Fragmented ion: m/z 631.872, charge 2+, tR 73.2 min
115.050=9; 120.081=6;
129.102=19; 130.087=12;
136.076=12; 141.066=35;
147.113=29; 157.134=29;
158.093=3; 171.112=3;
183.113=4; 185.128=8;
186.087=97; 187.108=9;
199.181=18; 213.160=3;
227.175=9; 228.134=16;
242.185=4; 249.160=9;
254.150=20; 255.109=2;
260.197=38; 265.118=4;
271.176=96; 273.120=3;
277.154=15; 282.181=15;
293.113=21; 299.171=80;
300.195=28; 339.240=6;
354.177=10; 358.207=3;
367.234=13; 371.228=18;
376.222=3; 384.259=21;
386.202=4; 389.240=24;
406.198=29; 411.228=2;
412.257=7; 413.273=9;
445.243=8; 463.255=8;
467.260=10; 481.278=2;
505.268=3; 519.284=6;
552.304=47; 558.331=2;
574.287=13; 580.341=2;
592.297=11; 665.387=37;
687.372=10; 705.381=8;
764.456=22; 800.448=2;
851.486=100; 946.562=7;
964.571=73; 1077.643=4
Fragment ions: y1+ +K 147.113 | y2+ +L 260.197 | y3+ +E 389.240 | y4+ +Y 552.304 | y5+ +L 665.387 | y6+ +V 764.456 | y7+ +S 851.486 | y8+ +L 964.571 | b2+ +GG 115.050 | b3+ +A 186.087 | b4+ +I 299.171 | b5+ +L 412.257 | y1-H2O+ 129.102 | y1-NH3+ 130.087 | y2-H2O+ 242.185 | y3-H2O+ 371.228 | y8-H2O+ 946.562 | b6-H2O+ 481.278 | b7-H2O+ 580.341 | a3+ 158.093 | a4+ 271.176 | a5+ 384.259 | int. AI-CO 157.134 | int. AI 185.128 | int. SV 187.108 | int. IL-CO 199.181 | int. VL 213.160 | int. IL 227.175 | int. LY-CO 249.160 | int. YE-CO 265.118 | int. LY 277.154 | int. LSV-H2O 282.181 | int. YE 293.113 | int. LSV 300.195 | int. VLY 376.222 | int. LYE 406.198 | int. ILSV 413.273 | int. SVLY 463.255 | int. VLYE 505.268 | int. LYEL 519.284 | imm(Y) 136.076
Candidates, best first:
* GGAILSVLYELK	firm, 99%
Formula: C59H99N13O17
Calculated monoisotopic mass: 1261.7282 Da
Intensity explained: 83%
Protein match: Signal recognition particle receptor FtsY (ftsY, O25458)
Protein's organism: Helicobacter pylori
Measured neutral mass: 1261.729 Da
Order not fixed by the main ion series: none

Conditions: Experimental condition: organism: Helicobacter pylori. Proteolysis: trypsin.